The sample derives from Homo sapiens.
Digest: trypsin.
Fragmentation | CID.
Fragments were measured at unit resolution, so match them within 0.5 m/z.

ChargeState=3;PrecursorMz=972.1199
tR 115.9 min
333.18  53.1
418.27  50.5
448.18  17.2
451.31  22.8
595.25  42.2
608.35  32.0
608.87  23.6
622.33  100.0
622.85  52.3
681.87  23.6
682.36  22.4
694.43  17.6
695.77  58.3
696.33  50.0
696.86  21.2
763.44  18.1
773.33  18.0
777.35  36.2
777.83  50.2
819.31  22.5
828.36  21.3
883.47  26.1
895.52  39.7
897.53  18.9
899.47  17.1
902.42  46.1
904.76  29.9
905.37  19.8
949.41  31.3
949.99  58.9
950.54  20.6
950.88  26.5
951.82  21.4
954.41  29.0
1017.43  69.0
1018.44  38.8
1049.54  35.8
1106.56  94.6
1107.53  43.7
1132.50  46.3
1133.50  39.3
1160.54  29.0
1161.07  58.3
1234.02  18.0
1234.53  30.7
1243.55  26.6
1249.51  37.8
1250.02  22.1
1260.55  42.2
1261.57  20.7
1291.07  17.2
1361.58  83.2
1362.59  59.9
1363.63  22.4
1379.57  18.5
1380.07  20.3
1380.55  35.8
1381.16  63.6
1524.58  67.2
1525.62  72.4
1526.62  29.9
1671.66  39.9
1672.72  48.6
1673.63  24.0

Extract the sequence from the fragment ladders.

The precursor's neutral mass is 2913.338 Da, given m/z 972.1199 and charge 3+.

The y series is read from the C-terminus and starts from water plus a proton (19.018):
y ion 448.18: +429.16 = unidentified residues
y ion 595.25: +147.07 = F
y ion 694.43: +99.18 = V
y ion 1017.43: +323.00 = a gap, perhaps C(+57.02) + Y, or H + W
y ion 1132.50: +115.07 = D
y ion 1260.55: +128.05 = Q
y ion 1361.58: +101.03 = T
y ion 1524.58: +163.00 = Y
y ion 1671.66: +147.08 = F
Gap from the last y ion to MH+: 1242.69 = unidentified residues

b ladder (N-terminus first), start = proton (1.007):
b1 418.27: +417.26 = L/I with the terminal +304.21
b ion 773.33: +355.06 = unidentified residues
b ion 902.42: +129.09 = E
b ion 1049.54: +147.12 = F
b ion 1106.56: +57.02 = G
b ion 1243.55: +136.99 = H

That gives (tmtpro)-L[355.06 Da]EFGHFYTQD[323.00 Da]VF[429.16 Da]; these steps do not settle the rest. Each L may be isoleucine.

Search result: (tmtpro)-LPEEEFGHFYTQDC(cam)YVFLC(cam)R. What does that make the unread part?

- PEE: calculated 355.138, observed 355.06
- C(cam)Y: calculated 323.094, observed 323.00
- LC(cam)R: calculated 429.216, observed 429.16
Its calculated mass is 2913.343 Da, and the precursor gives 2913.338.

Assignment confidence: confident, 99%
Ion assignments: 418.27 = b1 | 448.18 = y3 | 595.25 = y4 | 622.33 = b8^2+ | 694.43 = y5 | 695.77 = b9^2+ | 773.33 = b4 | 777.83 = b10^2+ | 828.36 = b11^2+ | 902.42 = b5 | 904.76 = y13^2+ | 949.41 = b13^2+ | 1017.43 = y7 | 1018.44 = y7 M+1 | 1049.54 = b6 | 1106.56 = b7 | 1107.53 = b7 M+1 | 1132.50 = y8 | 1133.50 = y8 M+1 | 1160.54 = b16^2+ | 1234.53 = b17^2+ | 1243.55 = b8 | 1249.51 = y19^2+ | 1260.55 = y9 | 1261.57 = y9 M+1 | 1291.07 = b18^2+ | 1361.58 = y10 | 1362.59 = y10 M+1 | 1524.58 = y11 | 1525.62 = y11 M+1 | 1671.66 = y12 | 1672.72 = y12 M+1